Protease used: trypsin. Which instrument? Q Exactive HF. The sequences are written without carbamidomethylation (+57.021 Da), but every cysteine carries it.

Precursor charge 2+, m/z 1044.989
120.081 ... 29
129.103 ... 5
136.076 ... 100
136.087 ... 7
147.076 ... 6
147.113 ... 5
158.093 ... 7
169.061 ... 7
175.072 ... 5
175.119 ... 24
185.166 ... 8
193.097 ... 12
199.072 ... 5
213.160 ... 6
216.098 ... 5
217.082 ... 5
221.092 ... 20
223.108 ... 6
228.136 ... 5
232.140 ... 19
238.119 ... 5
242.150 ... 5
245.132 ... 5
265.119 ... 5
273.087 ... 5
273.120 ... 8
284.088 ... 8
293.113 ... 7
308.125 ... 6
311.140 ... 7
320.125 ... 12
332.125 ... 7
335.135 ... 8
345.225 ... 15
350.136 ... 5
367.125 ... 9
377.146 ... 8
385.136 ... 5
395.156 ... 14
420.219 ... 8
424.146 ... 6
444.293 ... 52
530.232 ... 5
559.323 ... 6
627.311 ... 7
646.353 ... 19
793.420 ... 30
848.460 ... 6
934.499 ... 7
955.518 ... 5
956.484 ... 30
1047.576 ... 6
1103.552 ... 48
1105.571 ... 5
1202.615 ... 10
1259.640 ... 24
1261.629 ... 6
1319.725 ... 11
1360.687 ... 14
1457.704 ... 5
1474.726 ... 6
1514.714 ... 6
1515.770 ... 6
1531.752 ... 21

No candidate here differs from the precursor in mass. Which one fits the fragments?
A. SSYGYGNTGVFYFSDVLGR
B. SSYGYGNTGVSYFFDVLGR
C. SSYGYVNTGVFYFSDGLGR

It's A: SSYGYGNTGVFYFSDVLGR. Matched b and y ions stand at 16 for A, 13 for B and 6 for C.

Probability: 0.99
Interpreted peaks:
ion	m/z
imm(F)	120.08
imm(Y)	136.08
a2	147.08
y1-NH3	158.09
b2	175.07
y1	175.12
internal VL-CO	185.17
internal YG-CO	193.10
internal VL	213.16
internal NT	216.10
internal YG	221.09
y2	232.14
internal GNT	273.12
internal SYG	308.13
internal FY	311.14
b3-H2O	320.13
internal FSD-H2O	332.13
internal YGN	335.14
y3	345.23
internal FSD	350.14
b4-H2O	377.15
b4	395.16
y4	444.29
y5	559.32
y6	646.35
y7	793.42
y8	956.48
y9	1103.55
y10	1202.62
y11	1259.64
y12	1360.69
y13-NH3	1457.70
y13	1474.73
y14-NH3	1514.71
y14	1531.75